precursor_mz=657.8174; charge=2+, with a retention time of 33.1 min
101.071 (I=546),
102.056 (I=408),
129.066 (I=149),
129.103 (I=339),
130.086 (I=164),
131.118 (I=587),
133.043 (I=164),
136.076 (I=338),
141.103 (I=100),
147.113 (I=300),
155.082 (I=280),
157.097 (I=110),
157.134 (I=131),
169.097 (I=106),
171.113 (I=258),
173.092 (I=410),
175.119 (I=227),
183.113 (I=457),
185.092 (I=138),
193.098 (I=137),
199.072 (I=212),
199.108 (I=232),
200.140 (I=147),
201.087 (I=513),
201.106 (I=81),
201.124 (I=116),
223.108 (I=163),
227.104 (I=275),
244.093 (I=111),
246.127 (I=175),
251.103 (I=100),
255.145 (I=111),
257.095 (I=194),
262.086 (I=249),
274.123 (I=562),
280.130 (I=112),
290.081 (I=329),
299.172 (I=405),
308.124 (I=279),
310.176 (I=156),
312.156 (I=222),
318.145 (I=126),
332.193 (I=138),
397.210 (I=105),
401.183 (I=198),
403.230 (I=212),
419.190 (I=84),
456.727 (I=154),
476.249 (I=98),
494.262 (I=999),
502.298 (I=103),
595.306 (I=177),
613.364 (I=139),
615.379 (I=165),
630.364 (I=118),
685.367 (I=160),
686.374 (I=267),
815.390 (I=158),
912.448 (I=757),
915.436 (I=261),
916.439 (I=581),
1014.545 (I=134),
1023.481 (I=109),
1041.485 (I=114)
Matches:
- IC(+57.02)EPGYTPSYK 90%
PTMs: carbamidomethylation on C2 | Molecular formula: C59H87N13O19S | Precursor mass error: +18.3 ppm | Order not fixed by the main ion series: I1-C2, G5-Y6
Annotated peaks:
* 494.262 = y4
* 912.448 = y8
* 274.123 = b2
* 102.056 = immonium E
* 129.103 = y1-H2O
* 136.076 = immonium Y
* 147.113 = y1
* 595.306 = y5
* 246.127 = a2
* 133.043 = immonium C(cam)
* 130.086 = y1-NH3
* 815.390 = y7
* 310.176 = y2
* 456.727 = y8++
* 318.145 = int(PGY)
* 1041.485 = y9
* 1023.481 = y9-H2O
* 397.210 = y3
* 476.249 = y4-H2O
* 419.190 = int(PGYT)

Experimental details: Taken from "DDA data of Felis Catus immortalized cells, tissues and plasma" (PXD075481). Sample from Felis catus. Recorded for this sample: material: brain tissue; health: healthy. The protease used was trypsin. Mass spectrometer Q Exactive HF, fragmentation HCD.